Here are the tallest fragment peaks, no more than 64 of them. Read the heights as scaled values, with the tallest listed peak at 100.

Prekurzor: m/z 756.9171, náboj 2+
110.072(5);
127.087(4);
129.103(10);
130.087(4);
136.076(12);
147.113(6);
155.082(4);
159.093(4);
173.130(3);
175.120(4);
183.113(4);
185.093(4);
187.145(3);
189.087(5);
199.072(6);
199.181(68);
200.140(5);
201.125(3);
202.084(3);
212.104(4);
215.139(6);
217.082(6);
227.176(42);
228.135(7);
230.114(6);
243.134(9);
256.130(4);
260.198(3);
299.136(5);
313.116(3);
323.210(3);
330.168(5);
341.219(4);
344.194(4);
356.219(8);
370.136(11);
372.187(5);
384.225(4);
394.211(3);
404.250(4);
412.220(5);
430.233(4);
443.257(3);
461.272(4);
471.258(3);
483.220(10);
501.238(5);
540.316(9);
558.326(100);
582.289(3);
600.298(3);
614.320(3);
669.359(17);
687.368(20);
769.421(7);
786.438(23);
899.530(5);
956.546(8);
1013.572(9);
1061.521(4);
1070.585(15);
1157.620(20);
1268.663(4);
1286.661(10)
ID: LLQ[Deamidated]SGGGLVQ[Deamidated]PGGSLK (0.99)
Modifications: deamidation on Q3 and deamidation on Q10; Formula: C66H113N17O23; Share of listed intensity explained: 79%; Backbone bonds with an ion: 13 of 15; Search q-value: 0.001; Measured neutral mass: 1511.820 Da; Order not shown by the fragments: G13-S14
Fragment annotation: int PG-CO (127.087); y1-H2O (129.103); y1-NH3 (130.087); y1 (147.113); int PG (155.082); int SL-CO (173.130); int SL-H2O (183.113); int Q[Deamidated]S-CO (189.087); int Q[Deamidated]S-H2O (199.072); a2 (199.181); int SL (201.125); int SGG (202.084); int PGG (212.104); int LQ[Deamidated]-CO (215.139); int Q[Deamidated]S (217.082); b2 (227.176); int GGL (228.135); int LQ[Deamidated] (243.134); y2 (260.198); int PGGS (299.136); int LQ[Deamidated]S (330.168); b3 (356.219); y4 (404.250); int PGGSL (412.220); b4 (443.257); y5 (461.272); y6-H2O (540.316); y6 (558.326); b7 (614.320); y7-H2O (669.359); y7 (687.368); y8 (786.438); y9 (899.530); y10 (956.546); y11 (1013.572); y12 (1070.585); y13 (1157.620); y14-H2O (1268.663); y14 (1286.661)

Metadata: enzyme=trypsin. Data were collected with HCD fragmentation on Q Exactive HF.